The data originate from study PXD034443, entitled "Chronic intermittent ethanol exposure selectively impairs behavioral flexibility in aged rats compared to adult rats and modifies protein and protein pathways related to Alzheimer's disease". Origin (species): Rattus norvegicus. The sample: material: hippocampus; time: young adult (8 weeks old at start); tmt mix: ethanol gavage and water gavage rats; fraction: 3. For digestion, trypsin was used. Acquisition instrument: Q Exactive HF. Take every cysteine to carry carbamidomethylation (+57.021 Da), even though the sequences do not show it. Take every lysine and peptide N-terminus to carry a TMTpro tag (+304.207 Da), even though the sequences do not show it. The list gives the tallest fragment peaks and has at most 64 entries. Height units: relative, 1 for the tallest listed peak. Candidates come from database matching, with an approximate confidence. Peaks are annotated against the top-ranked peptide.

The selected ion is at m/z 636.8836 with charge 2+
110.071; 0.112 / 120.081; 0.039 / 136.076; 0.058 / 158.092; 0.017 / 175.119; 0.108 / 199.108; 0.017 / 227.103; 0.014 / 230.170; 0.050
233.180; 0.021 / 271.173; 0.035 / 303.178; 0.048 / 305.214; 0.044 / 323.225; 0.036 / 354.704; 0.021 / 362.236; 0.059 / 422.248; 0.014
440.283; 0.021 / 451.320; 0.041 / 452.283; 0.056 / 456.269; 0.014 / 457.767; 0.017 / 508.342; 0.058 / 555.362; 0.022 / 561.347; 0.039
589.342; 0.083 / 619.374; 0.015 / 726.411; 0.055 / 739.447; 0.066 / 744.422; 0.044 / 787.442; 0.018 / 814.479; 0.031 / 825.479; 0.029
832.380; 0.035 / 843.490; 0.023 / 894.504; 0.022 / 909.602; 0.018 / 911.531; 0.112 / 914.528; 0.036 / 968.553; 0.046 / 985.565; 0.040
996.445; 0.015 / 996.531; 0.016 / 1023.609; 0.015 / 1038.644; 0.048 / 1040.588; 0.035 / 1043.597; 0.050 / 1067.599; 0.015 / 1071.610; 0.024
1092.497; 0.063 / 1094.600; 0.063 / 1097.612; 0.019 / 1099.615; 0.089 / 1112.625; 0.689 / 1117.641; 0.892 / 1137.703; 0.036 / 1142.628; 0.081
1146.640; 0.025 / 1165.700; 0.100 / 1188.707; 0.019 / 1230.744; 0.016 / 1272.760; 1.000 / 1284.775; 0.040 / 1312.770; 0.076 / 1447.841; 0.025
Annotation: y(1) at 175.119, y(8) at 814.479, y(9) at 911.531, y(9)^2+ at 456.269, b(1) at 362.236, b(5) at 744.422, b(6) at 843.490, b(7) at 914.528, b(8) at 985.565, y(1)-NH3 at 158.092, y(9)-NH3 at 894.504, b(5)-H2O at 726.411, b(6)-H2O at 825.479, precursor at 1272.760, intact tag at 305.214
Proposed sequence: GPPTSVAALR
Confidence in the match: fairly confident
Next best: none in contention
Modified residues: only the fixed ones
Calculated mass: 1271.7522 Da
Precursor error: +0.3 ppm
Matched intensity: 32%
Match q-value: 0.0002
Protein match: Breakpoint cluster region protein (Bcr, F1LXF1)
Protein positions: 146-155
Protein's organism: Rattus norvegicus
Observed mass: 1271.753 Da